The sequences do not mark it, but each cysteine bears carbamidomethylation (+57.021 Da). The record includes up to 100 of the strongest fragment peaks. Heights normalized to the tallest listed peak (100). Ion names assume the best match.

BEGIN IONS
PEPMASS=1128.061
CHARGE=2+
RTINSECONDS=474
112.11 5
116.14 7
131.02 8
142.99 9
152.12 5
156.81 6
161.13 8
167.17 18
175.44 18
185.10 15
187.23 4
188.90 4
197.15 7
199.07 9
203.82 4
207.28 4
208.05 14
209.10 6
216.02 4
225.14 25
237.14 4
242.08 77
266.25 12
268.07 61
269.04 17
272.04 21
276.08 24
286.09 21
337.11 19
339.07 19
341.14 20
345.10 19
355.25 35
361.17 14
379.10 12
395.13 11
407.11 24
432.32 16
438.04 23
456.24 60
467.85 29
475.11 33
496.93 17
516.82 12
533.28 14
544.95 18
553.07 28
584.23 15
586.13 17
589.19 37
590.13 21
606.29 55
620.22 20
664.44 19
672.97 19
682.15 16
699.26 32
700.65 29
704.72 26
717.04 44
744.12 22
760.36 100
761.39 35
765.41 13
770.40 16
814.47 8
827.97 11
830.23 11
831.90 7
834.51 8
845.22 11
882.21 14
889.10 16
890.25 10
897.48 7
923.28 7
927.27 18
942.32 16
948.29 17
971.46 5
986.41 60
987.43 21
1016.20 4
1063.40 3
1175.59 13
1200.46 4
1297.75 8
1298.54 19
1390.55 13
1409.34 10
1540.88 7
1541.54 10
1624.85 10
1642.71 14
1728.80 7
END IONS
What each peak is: y2 +TR = 276.08, y4 +QA = 475.11, y7 +PTS = 760.36, y9 +PE = 986.41, y11 +IT = 1200.46, y12 +P = 1297.75, y14 +DQ = 1540.88, y16 +ST = 1728.80, b2 +LQ = 242.08, b3 +P = 339.07, b8 = 830.23, b2-NH3 = 225.14, y7 M+1 = 761.39, y9 M+1 = 987.43
Ranking:
#1 LQPSTSTDQPITPEPTSQATR - low
#2 LQPSTSTDQPLTPEPTSQATR - low
The I/L forms fit the peaks equally well.
Precursor neutral mass: 2254.107 Da

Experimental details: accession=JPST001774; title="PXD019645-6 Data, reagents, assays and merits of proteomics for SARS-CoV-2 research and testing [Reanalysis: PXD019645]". Digestion protease: trypsin. Instrument | Orbitrap Fusion Lumos. Fragment masses are of low resolution, good to about 0.5 m/z.